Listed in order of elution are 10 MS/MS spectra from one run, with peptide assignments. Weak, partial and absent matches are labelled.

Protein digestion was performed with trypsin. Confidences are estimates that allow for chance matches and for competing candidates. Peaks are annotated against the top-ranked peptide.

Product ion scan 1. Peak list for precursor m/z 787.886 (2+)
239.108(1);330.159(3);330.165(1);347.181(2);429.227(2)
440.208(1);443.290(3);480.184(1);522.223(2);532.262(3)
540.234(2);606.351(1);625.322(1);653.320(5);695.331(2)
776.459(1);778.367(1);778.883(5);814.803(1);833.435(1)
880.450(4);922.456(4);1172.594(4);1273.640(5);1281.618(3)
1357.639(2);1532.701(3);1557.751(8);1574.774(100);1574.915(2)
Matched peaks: {"532.262": "y5", "695.331": "y6 +Y", "922.456": "y8 +NI", "1172.594": "y10 +HL", "1273.640": "y11 +T", "540.234": "b5", "653.320": "b6 +L", "880.450": "b8 +NI", "1357.639": "b12", "330.165": "y3-NH3", "522.223": "b5-H2O", "625.322": "a6", "778.883": "precursor-H2O²⁺", "1574.774": "precursor"}
Hits:
#1 ATETHLNIYGQEAK (99%)
Monoisotopic mass: 1573.7736 Da
Protein: Cadherin-related family member 2 (CDHR2, Q9BYE9)

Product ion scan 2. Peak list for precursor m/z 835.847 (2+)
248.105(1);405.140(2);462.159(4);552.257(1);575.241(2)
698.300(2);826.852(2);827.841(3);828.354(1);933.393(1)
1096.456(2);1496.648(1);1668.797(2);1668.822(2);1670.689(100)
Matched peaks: {"552.257": "y4", "933.393": "y7 +DHE", "1096.456": "y8 +Y", "698.300": "y11²⁺ +EGI", "1496.648": "y12 +T", "405.140": "b3 +(carb)-MTE", "462.159": "b4 +G", "575.241": "b5 +I", "248.105": "a2", "826.852": "precursor-H2O²⁺", "1670.689": "precursor"}
Hits:
#1 (carb)-MTEGIYDHEEFEK (40%)

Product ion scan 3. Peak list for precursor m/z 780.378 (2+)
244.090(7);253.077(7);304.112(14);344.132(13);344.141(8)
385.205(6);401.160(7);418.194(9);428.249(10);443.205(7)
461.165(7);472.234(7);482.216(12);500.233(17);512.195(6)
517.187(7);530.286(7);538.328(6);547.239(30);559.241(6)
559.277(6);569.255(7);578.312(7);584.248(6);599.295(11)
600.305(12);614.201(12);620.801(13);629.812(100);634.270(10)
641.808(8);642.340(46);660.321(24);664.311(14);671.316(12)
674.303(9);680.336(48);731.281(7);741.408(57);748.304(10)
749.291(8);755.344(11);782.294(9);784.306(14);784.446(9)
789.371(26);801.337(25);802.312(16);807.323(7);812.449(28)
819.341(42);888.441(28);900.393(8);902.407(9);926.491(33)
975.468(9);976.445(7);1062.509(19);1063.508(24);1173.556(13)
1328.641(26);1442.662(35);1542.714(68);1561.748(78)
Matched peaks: {"634.270": "y6", "748.304": "y7 +N", "819.341": "y8 +A", "428.249": "b4", "642.340": "b6 +DV", "741.408": "b7 +V", "812.449": "b8 +A", "926.491": "b9 +N", "1442.662": "b14", "344.141": "y3-H2O", "731.281": "y7-NH3", "801.337": "y8-H2O", "802.312": "y8-NH3", "900.393": "y9-H2O", "784.446": "a8", "385.205": "internal-DVVA", "472.234": "internal-KVED"}
Hits:
#1 AKVEDVVANGTNEDV (90%)
Monoisotopic mass: 1558.7475 Da

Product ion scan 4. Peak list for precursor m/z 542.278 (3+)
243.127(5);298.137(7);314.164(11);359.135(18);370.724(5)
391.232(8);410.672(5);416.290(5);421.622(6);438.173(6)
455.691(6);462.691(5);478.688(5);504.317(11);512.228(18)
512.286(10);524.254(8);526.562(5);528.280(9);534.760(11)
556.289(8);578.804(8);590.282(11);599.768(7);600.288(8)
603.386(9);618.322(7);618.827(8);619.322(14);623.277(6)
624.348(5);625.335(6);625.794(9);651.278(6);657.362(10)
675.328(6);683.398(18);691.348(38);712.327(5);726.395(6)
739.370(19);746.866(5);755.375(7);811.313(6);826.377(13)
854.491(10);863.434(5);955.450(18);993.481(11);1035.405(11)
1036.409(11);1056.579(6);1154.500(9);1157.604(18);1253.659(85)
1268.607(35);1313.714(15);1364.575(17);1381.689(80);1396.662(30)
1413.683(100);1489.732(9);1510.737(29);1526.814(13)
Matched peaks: {"624.348": "y5", "739.370": "y6 +D", "955.450": "y8 +SE", "534.760": "y9²⁺ +I", "1268.607": "y11 +AE", "1381.689": "y12 +I", "691.348": "y12²⁺", "1510.737": "y13 +E", "556.289": "b5", "590.282": "y10-H2O²⁺", "625.794": "y11-H2O²⁺", "746.866": "y13-H2O²⁺"}
Hits:
#1 IEIAEISEDKTYGR selected as M+1 (99%)
Monoisotopic mass: 1622.8152 Da

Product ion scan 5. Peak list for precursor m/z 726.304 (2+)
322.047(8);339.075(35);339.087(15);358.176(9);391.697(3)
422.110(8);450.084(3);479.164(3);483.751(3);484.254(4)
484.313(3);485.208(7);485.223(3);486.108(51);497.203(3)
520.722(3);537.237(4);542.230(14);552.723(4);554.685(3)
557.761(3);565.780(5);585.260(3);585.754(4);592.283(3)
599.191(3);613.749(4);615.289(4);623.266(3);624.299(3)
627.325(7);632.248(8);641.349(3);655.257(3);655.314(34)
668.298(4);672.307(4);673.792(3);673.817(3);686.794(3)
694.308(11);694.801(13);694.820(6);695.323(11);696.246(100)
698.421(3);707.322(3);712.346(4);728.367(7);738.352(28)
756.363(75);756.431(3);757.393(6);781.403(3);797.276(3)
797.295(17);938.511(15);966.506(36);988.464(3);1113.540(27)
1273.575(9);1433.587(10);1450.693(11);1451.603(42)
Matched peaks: {"339.075": "y2 +C(cam)C(cam)", "486.108": "y3 +M(ox)", "599.191": "y4 +I", "696.246": "y5 +P", "797.295": "y6 +T", "552.723": "y9²⁺ +HGI", "485.208": "b4", "542.230": "b5 +G", "655.314": "b6 +I", "756.363": "b7 +T", "966.506": "b9 +PI", "483.751": "b9²⁺", "1113.540": "b10 +M(ox)", "1273.575": "b11 +C(cam)", "422.110": "y3-CH4SO", "632.248": "y5-CH4SO", "738.352": "b7-H2O", "728.367": "a7", "694.308": "precursor-CH4SO²⁺", "1451.603": "precursor", "358.176": "internal-PIM(ox)", "484.254": "b9²⁺+i"}
Hits:
#1 AFEHGITPIM(ox)C(cam)C(cam) (99%)
Monoisotopic mass: 1450.6043 Da

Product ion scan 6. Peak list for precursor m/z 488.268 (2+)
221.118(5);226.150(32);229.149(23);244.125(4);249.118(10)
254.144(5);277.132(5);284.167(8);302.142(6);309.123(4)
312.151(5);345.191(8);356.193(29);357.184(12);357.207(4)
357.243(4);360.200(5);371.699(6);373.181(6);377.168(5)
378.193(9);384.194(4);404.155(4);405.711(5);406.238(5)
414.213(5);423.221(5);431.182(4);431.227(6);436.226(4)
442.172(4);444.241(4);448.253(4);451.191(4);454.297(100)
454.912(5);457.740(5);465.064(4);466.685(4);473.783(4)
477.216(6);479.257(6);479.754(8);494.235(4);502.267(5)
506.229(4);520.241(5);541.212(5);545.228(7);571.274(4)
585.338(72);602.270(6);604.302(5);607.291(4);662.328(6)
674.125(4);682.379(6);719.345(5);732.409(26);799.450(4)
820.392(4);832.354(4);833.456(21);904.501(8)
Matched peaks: {"229.149": "y2 +PI", "357.243": "y3 +K", "454.297": "y4 +P", "585.338": "y5 +M", "732.409": "y6 +F", "833.456": "y7 +T", "904.501": "y8 +A", "244.125": "b3 +AAT", "444.241": "y8-NH3²⁺", "373.181": "b4-H2O", "414.213": "b8-NH3²⁺", "479.257": "precursor-H2O²⁺", "479.754": "precursor-NH3²⁺", "477.216": "internal-TFMP"}
Hits:
#1 AATFMPKPI (99%)
Monoisotopic mass: 974.5259 Da

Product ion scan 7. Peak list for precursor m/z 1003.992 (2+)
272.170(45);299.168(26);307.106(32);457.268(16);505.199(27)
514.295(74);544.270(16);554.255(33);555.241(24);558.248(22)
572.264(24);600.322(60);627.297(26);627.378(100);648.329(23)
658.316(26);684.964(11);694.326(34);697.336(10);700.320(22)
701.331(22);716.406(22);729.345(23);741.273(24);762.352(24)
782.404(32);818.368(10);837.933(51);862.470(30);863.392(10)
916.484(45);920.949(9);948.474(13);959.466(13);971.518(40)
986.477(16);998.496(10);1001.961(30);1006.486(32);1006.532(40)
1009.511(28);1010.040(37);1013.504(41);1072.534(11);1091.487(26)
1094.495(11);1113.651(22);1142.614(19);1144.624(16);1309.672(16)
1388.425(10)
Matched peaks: {"272.170": "y2 +PR", "514.295": "y4 +EI", "627.378": "y5 +I", "916.484": "y8 +GTM", "572.264": "b6", "700.320": "b7 +Q", "863.392": "b8 +Y", "1091.487": "b10 +EV", "554.255": "b6-H2O", "544.270": "a6"}
Hits:
#1 (cam)-AAGSDLQYEVGTMIEIPR (30%)

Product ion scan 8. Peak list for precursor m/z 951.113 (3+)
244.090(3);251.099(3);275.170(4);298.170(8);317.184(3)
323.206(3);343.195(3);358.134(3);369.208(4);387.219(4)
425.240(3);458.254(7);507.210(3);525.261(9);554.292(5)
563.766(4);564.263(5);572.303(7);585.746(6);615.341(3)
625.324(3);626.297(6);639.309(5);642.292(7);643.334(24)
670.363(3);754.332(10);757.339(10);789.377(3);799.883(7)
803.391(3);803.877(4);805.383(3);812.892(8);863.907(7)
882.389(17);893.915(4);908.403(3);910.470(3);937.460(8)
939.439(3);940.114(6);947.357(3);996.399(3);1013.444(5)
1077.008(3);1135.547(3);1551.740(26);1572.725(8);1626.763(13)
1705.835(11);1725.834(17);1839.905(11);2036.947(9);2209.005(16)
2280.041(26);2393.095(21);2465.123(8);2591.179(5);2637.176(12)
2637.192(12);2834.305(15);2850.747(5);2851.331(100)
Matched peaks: {"275.170": "y2 +QK", "525.261": "y4 +SY", "639.309": "y5 +N", "754.332": "y6 +D", "882.389": "y7 +Q", "1013.444": "y8 +M", "563.766": "y9²⁺ +L", "1572.725": "y13", "937.460": "y16²⁺ +STL", "2036.947": "y17 +Y", "2209.005": "y19 +GD", "2280.041": "y20 +A", "2465.123": "y22 +AN", "2637.192": "y24 +TA", "387.219": "b4", "458.254": "b5 +A", "572.303": "b6 +N", "643.334": "b7 +A", "1626.763": "b16", "1725.834": "b17 +V", "996.399": "y8-NH3", "298.170": "b3-H2O", "369.208": "b4-H2O", "554.292": "b6-H2O", "625.324": "b7-H2O", "615.341": "a7", "2851.331": "precursor", "244.090": "internal-QD", "251.099": "internal-D(na)I", "358.134": "internal-QDN"}
Hits:
#1 LTTAANAGDYSTLPDIVLMQDNSYQK with a sodium ion in place of a proton (+21.982 Da); the site is not settled (90%)

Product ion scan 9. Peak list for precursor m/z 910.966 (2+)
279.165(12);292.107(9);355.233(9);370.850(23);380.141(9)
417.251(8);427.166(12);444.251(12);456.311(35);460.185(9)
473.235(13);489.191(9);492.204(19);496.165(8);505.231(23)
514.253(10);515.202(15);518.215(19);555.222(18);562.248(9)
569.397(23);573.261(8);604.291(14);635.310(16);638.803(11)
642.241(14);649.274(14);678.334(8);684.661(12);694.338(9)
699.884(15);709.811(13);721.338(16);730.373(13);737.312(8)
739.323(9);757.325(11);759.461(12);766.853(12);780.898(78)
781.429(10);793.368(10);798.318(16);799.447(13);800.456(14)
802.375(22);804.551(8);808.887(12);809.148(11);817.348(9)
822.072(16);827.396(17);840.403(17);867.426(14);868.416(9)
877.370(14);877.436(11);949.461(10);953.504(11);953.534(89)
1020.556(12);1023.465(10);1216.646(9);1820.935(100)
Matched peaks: {"456.311": "y4", "569.397": "y5 +I", "799.447": "y7 +DD", "953.534": "y9 +PG", "721.338": "b6", "868.416": "b7 +F", "781.429": "y7-H2O", "840.403": "a7"}
Hits:
#1 LLSEYDFPGDDIPVIK (80%)

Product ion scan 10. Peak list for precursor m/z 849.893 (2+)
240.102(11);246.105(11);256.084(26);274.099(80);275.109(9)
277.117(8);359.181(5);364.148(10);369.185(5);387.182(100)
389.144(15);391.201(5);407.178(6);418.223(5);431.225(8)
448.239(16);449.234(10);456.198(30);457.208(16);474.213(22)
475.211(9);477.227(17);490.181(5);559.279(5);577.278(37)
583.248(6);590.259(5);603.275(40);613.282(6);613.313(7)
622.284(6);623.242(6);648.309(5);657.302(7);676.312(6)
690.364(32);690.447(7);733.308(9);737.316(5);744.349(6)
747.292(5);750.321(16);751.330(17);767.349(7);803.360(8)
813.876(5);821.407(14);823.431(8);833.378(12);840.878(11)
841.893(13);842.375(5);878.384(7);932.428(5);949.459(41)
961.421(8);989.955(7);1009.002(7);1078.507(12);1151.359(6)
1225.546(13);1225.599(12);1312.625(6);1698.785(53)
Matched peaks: {"448.239": "y4", "577.278": "y5 +E", "690.364": "y6 +L", "821.407": "y7 +M", "949.459": "y8 +Q", "1078.507": "y9 +E", "1225.599": "y10 +F", "613.282": "y10²⁺", "1312.625": "y11 +S", "274.099": "b2 +(cam)-SE", "387.182": "b3 +L", "474.213": "b4 +S", "750.321": "b6 +FE", "878.384": "b7 +Q", "559.279": "y5-H2O", "932.428": "y8-NH3", "456.198": "b4-H2O", "603.275": "b5-H2O", "246.105": "a2", "840.878": "precursor-H2O²⁺", "1698.785": "precursor", "277.117": "internal-FE", "364.148": "internal-SFE", "389.144": "internal-EQM"}
Hits:
#1 (cam)-SELSFEQMLEDSVK (75%)